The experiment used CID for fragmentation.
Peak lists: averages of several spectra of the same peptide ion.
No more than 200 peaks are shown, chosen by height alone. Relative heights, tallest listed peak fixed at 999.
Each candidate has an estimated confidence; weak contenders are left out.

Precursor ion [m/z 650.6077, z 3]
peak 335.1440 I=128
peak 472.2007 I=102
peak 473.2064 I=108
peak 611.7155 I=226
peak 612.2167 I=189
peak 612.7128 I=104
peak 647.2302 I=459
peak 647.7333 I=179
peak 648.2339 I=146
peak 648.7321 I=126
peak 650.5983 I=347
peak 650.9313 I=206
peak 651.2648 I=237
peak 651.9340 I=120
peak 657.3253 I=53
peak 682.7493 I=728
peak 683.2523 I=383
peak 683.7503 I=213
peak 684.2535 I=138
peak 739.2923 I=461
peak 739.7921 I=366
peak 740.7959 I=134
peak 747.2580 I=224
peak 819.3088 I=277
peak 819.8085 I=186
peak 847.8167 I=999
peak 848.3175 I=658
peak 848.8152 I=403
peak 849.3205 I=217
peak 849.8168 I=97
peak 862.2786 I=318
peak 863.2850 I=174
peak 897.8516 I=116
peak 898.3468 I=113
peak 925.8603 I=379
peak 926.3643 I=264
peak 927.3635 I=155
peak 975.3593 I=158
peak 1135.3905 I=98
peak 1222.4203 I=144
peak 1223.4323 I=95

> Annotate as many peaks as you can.
y2 (335.14); y3 (472.20); y5 (747.26); y6 (862.28); y7 (975.36); y8 (1135.39); y9 (1222.42); y9^2 (611.72); y10^2 (647.23); y11^2 (682.75); y12^2 (739.29); y13^2 (819.31); y14^2 (847.82); y16^2 (925.86); b5 (473.21); b7 (657.33); prec^3 (650.60); y9^2 M+1 (612.22); y9^2 M+2 (612.71); y10^2 M+1 (647.73); y10^2 M+2 (648.23); y10^2 M+3 (648.73); prec^3 M+1 (650.93); prec^3 M+2 (651.26); y11^2 M+1 (683.25); y11^2 M+2 (683.75); y11^2 M+3 (684.25); y12^2 M+1 (739.79); y13^2 M+1 (819.81); y14^2 M+1 (848.32); y14^2 M+2 (848.82); y14^2 M+3 (849.32); y6 M+1 (863.29); y16^2 M+1 (926.36); y9 M+1 (1223.43)

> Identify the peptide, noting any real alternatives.
VGVGC(+57.02)IAASC(+57.02)LDC(+57.02)DHC(+57.02)R (prob. 99%)

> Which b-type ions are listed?
b5 and b7.

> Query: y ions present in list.
y2, y3, y5, y6, y7, y8, y9, y10, y11, y12, y13, y14 and y16.

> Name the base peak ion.
Peak at m/z 847.8167, assigned y14^2: the last 14 residues (GCIAASCLDCDHCR), charge 2+.